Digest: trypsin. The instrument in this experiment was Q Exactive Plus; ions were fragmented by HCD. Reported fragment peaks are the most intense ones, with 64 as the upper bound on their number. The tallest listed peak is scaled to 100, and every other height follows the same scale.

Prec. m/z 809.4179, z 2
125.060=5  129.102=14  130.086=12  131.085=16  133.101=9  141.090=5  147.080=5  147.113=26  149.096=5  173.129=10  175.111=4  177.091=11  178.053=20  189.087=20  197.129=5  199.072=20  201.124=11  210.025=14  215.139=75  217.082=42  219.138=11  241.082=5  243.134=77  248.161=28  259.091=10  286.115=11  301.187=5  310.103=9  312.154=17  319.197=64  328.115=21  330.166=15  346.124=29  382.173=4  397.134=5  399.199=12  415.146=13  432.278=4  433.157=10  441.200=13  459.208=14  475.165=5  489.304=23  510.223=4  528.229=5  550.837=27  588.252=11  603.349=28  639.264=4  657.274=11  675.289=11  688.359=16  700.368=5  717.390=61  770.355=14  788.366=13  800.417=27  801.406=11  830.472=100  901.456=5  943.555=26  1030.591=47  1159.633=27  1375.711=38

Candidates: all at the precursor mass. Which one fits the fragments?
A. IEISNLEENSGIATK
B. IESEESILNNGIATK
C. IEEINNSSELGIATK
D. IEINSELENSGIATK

(B)

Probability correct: 0.99
Ions assigned:
| m/z | ion |
|---|---|
| 129.10 | y1-H2O |
| 130.09 | y1-NH3 |
| 147.11 | y1 |
| 173.13 | internal SI-CO |
| 189.09 | internal ES-CO |
| 199.07 | internal ES-H2O |
| 201.12 | internal SI |
| 215.14 | a2 |
| 217.08 | internal ES |
| 241.08 | internal EE-H2O |
| 243.13 | b2 |
| 248.16 | y2 |
| 259.09 | internal EE |
| 286.12 | internal NNG |
| 301.19 | y3-H2O |
| 312.15 | b3-H2O |
| 319.20 | y3 |
| 328.12 | internal ESE-H2O |
| 330.17 | b3 |
| 346.12 | internal ESE |
| 399.20 | internal LNNG |
| 432.28 | y4 |
| 433.16 | internal SEES |
| 441.20 | b4-H2O |
| 459.21 | b4 |
| 475.17 | internal ESEE |
| 489.30 | y5 |
| 588.25 | b5 |
| 603.35 | y6 |
| 657.27 | b6-H2O |
| 675.29 | b6 |
| 688.36 | y13++ |
| 700.37 | y7-NH3 |
| 717.39 | y7 |
| 770.36 | b7-H2O |
| 788.37 | b7 |
| 800.42 | precursor-H2O++ |
| 830.47 | y8 |
| 901.46 | b8 |
| 943.56 | y9 |
| 1030.59 | y10 |
| 1159.63 | y11 |
| 1375.71 | y13 |